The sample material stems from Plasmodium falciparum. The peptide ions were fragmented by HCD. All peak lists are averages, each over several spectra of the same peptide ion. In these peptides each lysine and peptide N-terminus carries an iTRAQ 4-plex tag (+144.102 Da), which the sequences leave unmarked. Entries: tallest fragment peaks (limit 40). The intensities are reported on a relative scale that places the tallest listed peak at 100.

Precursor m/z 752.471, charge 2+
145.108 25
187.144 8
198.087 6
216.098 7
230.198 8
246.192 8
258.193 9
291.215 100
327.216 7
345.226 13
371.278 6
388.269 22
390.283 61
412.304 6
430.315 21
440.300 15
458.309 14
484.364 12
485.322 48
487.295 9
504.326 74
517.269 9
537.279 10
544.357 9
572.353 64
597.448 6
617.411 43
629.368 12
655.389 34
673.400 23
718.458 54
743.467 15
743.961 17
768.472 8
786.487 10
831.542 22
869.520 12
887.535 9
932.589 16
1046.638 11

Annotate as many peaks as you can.
y_1 +K 291.215; y_2 +V 390.283; y_3 +N 504.326; y_4 +L 617.411; y_5 +T 718.458; y_6 +L 831.542; y_7 +T 932.589; y_8 +N 1046.638; b_1 +I 258.193; b_2 +S 345.226; b_3 +L 458.309; b_4 +N 572.353; b_5 +T 673.400; b_6 +L 786.487; b_7 +T 887.535; y_3-NH3 487.295; b_2-H2O 327.216; b_3-H2O 440.300; b_5-H2O 655.389; b_6-H2O 768.472; b_7-H2O 869.520; a_1 230.198; a_3 430.315; a_4 544.357; p-H2O^2 743.467; p-NH3^2 743.961; internal NT-H2O 198.087; internal NT 216.098; tag ion 145.108

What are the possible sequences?
1) ISLNTLTLNVK	99%

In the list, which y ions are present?
y1, y2, y3, y4, y5, y6, y7 and y8.

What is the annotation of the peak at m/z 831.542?
That peak, m/z 831.542, is y_6: the last 6 residues (LTLNVK), charge 1+.

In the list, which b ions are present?
b1, b2, b3, b4, b5, b6 and b7.